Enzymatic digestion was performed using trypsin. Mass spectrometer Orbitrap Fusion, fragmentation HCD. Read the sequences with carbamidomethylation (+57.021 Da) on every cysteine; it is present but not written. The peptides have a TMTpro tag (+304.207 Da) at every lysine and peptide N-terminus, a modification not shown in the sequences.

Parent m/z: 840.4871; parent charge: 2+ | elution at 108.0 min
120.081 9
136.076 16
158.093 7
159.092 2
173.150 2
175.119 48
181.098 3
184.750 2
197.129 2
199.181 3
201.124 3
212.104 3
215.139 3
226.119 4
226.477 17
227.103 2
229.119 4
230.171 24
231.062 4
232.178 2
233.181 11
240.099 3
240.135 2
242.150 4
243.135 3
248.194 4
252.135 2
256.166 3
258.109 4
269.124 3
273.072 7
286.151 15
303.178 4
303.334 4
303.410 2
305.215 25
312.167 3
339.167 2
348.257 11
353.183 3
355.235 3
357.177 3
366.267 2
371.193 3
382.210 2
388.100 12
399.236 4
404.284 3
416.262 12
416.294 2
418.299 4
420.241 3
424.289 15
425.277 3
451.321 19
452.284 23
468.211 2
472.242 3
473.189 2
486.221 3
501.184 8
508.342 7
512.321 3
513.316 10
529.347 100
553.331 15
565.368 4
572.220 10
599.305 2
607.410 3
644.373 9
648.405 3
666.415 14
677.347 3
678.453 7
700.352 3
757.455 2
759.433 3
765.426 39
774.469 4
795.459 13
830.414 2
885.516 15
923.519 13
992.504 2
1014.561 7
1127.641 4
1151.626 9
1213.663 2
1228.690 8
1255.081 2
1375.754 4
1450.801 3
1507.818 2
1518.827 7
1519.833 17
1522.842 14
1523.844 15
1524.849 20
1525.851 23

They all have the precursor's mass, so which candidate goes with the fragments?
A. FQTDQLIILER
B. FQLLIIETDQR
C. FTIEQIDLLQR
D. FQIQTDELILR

FTIEQIDLLQR, choice C.

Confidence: 99%
Peaks accounted for:
ion	m/z
y4	529.347
y1	175.119
intact tag	305.215
b1	452.284
y2-NH3	286.151
b2	553.331
a1	424.289
y7	885.516
b3	666.415
b4	795.459
b5	923.519
y3	416.262
immonium F	120.081
b7	1151.626
y5	644.373
y10	1228.690
y8	1014.561
y1-NH3	158.093
y2	303.178
int EQ	258.109
y9	1127.641
y3-NH3	399.236
int QI	242.150
int ID	229.119
int IE	243.135
int TIEQ	472.242
int EQ-H2O	240.099
int IEQ-H2O	353.183
int TI	215.139
int QID	357.177
int IEQ	371.193
b3-H2O	648.405
int LLQ	355.235
int EQID	486.221
int ID-CO	201.124
y4-NH3	512.321
int TI-H2O	197.129
y6	757.455